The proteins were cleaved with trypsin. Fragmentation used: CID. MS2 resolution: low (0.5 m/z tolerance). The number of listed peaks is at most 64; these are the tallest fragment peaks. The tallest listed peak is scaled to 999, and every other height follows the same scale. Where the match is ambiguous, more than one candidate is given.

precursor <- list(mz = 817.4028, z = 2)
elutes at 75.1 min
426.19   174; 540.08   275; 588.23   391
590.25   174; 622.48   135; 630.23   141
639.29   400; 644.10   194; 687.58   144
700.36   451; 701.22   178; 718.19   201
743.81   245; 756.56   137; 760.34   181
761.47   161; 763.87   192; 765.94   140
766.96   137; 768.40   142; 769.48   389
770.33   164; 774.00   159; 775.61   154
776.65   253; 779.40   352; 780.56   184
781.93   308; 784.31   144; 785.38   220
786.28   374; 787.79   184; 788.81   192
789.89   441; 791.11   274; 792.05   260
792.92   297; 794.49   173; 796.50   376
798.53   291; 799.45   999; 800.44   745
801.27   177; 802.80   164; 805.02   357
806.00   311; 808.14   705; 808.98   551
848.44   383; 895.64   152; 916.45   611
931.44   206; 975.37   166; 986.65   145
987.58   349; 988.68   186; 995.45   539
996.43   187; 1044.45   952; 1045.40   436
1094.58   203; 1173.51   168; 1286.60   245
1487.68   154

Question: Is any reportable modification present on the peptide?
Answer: Modifications to report: none.

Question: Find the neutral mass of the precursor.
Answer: 1632.791 Da; that is (m/z − 1.00728) times 2.

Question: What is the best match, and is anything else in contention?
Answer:
  FSLNQGAFFEQFAK	99%

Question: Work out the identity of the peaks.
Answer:
622.48	y5
769.48	y6
916.45	y7
987.58	y8
1044.45	y9
1286.60	y11
644.10	y11²⁺
743.81	y13²⁺
590.25	b5
718.19	b7
1487.68	b13
630.23	b6-NH3
700.36	y12²⁺ or b7-H2O
808.14	precursor-H2O²⁺
770.33	y6 isotope
988.68	y8 isotope
1045.40	y9 isotope

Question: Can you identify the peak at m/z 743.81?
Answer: m/z 743.81 corresponds to y13²⁺, i.e. the last 13 residues (SLNQGAFFEQFAK), charge 2+.

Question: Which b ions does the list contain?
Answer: b5, b7 and b13.

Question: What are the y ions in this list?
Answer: y5, y6, y7, y8, y9, y11 and y13.

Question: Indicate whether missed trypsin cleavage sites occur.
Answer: There are none.